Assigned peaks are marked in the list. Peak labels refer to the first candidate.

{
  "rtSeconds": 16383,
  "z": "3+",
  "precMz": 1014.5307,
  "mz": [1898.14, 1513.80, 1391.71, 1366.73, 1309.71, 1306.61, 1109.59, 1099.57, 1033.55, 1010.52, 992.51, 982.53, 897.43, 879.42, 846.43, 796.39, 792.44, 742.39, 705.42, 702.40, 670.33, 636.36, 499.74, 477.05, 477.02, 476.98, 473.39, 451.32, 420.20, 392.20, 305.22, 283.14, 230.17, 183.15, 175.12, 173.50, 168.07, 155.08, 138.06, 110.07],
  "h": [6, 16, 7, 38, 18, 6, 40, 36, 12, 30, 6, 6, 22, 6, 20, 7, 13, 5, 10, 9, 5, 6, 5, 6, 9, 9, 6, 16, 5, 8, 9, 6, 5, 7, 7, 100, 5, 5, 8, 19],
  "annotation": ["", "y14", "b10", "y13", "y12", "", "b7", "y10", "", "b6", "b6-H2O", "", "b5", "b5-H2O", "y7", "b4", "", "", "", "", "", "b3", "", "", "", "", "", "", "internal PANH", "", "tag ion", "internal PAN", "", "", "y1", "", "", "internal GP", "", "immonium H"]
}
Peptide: [TMTpro]-TTEC[Carbamidomethyl]TIVPANHFGPIPGVPVGTMWR
Reliability: near certain, 99%
PTMs: a TMTpro tag on the N-terminus and carbamidomethylation on C4 | Formula: C131[13C]7H214N34[15N]2O37S2 | Monoisotopic mass: 3040.5588 Da | Error: +3.8 ppm | Cleavages seen: 12 of 24 | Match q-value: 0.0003 | Species: Mus musculus | Residues whose order the peaks leave open: T1-E3, P8-N10, P14-I15, P16-V18, P19-W24

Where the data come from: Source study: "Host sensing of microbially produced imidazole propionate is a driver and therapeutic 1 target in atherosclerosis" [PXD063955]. Taxon: Mus musculus. Enzyme: trypsin. MS instrument: Orbitrap Fusion | fragmentation: HCD.